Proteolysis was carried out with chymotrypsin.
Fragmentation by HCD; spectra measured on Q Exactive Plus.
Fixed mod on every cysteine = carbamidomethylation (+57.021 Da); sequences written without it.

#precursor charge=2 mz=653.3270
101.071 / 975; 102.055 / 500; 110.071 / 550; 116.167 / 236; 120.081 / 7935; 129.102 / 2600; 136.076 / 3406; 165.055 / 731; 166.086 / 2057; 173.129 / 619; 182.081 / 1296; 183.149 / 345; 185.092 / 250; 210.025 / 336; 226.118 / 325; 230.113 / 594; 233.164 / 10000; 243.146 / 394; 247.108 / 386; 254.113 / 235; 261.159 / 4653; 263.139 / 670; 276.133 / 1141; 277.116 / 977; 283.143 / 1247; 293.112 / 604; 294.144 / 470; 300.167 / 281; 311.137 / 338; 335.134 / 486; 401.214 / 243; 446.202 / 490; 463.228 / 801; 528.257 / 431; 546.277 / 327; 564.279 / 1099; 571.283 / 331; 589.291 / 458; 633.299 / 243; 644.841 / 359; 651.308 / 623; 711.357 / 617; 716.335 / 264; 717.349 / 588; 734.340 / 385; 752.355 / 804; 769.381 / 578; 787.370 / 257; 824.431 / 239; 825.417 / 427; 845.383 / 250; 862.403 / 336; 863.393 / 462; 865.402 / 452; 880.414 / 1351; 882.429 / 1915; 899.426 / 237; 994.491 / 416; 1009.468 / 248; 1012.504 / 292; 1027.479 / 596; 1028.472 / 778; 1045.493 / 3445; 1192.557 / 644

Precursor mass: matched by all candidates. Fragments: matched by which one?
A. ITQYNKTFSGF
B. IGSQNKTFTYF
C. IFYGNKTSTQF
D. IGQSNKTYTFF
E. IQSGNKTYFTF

It's C: IFYGNKTSTQF. Compare the matched b and y ions: 2 for A, 2 for B, 10 for C, 2 for D and 2 for E.

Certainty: 99%
Peak identities:
- 166.086: y1
- 294.144: y2
- 711.357: y6
- 825.417: y7
- 882.429: y8
- 1045.493: y9
- 1192.557: y10
- 261.159: b2
- 824.431: b7
- 1012.504: b9
- 276.133: y2-H2O
- 277.116: y2-NH3
- 865.402: y8-NH3
- 1027.479: y9-H2O
- 1028.472: y9-NH3
- 243.146: b2-H2O
- 463.228: b4-H2O
- 994.491: b9-H2O
- 233.164: a2
- 230.113: internal TQ
- 283.143: internal FY-CO
- 300.167: internal GNK
- 311.137: internal FY
- 335.134: internal YGN
- 401.214: internal GNKT
- 101.071: immonium Q
- 120.081: immonium F
- 136.076: immonium Y